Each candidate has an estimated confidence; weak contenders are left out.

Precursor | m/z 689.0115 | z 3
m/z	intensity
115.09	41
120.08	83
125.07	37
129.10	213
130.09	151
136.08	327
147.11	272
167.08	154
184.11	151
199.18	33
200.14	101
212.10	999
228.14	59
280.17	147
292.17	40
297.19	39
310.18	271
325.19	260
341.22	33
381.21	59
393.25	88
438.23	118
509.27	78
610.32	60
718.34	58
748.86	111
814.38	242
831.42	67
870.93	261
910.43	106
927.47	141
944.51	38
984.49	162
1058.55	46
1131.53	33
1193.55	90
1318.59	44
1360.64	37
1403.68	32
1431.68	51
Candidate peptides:
  PNILMFRPADGNETAGAYK, 0.99
Modified residues: none | Formula: C91H141N25O28S | Matched intensity: 76% | Cleavages seen: 11 of 18 | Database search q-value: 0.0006 | Precursor neutral mass: 2064.013 Da
Interpreted peaks: imm. F (120.08), y1-H2O (129.10), y1-NH3 (130.09), imm. Y (136.08), y1 (147.11), a2 (184.11), int NI-CO (200.14), b2 (212.10), int NI (228.14), y2-H2O (292.17), a3 (297.19), y2 (310.18), b3 (325.19), int NIL (341.22), y3 (381.21), y5 (509.27), y6 (610.32), y14 2+ (748.86), y16 2+ (870.93), y9 (910.43), y17 2+ (927.47), y18 2+ (984.49), y12 (1193.55)

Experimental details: Digestion protease: trypsin. Note that fragmentation was by HCD.